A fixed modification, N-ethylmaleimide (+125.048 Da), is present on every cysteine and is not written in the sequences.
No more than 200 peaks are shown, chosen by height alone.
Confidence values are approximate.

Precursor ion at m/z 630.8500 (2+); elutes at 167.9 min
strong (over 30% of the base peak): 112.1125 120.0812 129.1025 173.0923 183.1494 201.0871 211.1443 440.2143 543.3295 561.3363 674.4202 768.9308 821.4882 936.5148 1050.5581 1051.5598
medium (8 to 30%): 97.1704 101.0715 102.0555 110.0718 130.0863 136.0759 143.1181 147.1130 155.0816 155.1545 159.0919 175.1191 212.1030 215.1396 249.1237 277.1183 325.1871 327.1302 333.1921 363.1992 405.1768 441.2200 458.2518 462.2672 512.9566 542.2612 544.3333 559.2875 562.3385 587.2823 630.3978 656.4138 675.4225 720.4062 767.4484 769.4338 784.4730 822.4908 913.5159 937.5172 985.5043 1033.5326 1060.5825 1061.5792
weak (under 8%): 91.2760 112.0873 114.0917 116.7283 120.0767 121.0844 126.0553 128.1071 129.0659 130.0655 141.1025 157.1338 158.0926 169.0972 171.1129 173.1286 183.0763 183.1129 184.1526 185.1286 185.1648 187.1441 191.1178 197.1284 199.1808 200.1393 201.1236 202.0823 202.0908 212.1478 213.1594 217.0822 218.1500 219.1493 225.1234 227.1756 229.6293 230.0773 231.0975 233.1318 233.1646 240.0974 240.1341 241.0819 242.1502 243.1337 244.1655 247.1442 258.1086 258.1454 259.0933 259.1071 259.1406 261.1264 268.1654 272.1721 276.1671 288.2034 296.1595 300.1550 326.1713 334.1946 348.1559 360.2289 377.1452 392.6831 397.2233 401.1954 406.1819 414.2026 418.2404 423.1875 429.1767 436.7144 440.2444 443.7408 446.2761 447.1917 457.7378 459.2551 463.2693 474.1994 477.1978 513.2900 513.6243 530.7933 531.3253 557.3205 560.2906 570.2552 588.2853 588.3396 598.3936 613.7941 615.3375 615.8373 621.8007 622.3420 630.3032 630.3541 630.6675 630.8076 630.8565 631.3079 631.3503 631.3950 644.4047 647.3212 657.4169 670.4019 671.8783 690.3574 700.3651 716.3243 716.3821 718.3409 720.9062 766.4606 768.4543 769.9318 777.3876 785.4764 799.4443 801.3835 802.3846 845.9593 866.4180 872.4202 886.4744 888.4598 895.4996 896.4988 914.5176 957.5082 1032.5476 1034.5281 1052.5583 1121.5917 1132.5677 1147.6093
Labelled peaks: 175.1191: y1 +R, 276.1671: y2 +T, 363.1992: y3 +S, 462.2672: y4 +V, 561.3363: y5 +V, 674.4202: y6 +I, 821.4882: y7 +F, 936.5148: y8 +D, 1050.5581: y9 +N, 1121.5917: y10 +A, 211.1443: b2 +[Delta:H(2)C(2)]-IA, 325.1871: b3 +N, 440.2143: b4 +D, 587.2823: b5 +F, 700.3651: b6 +I, 158.0926: y1-17, 259.1406: y2-17, 543.3295: y5-18, 656.4138: y6-18, 1032.5476: y9-18, 1033.5326: y9-17, 423.1875: b4-17, 570.2552: b5-17, 112.1125: a1, 183.1494: a2, 559.2875: a5, 622.3420: p-17^2, 185.1648: int IV-28, 202.0823: int ND-28, 213.1594: int IV, 230.0773: int ND, 360.2289: int FIV, 377.1452: int NDF, 112.0873: imm R-17, 120.0812: imm F, 121.0844: imm F isotope, 184.1526: a2 isotope, 212.1478: b2 isotope, 441.2200: b4 isotope, 463.2693: y4 isotope, 544.3333: y5-18 isotope, 560.2906: a5 isotope, 562.3385: y5 isotope, 588.2853: b5 isotope, 657.4169: y6-18 isotope, 675.4225: y6 isotope, 822.4908: y7 isotope, 937.5172: y8 isotope, 1034.5281: y9-17 isotope, 1051.5598: y9 isotope, 1052.5583: y9 2nd isotope
Peptide candidates:
1. [Delta:H(2)C(2)]-IANDFIVVSTR - 85%
Modifications: an acetaldehyde adduct on the N-terminus
Precursor mass error: -1.5 ppm
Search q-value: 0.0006

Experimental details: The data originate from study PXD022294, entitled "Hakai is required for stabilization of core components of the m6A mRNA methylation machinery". The sample comes from Drosophila melanogaster. Recorded for this sample: strain: S2R+; material: cells; genotype: control knockdown (lacZ dsRNA). Cleaved with trypsin. Spectra from Q Exactive Plus, fragmentation method HCD.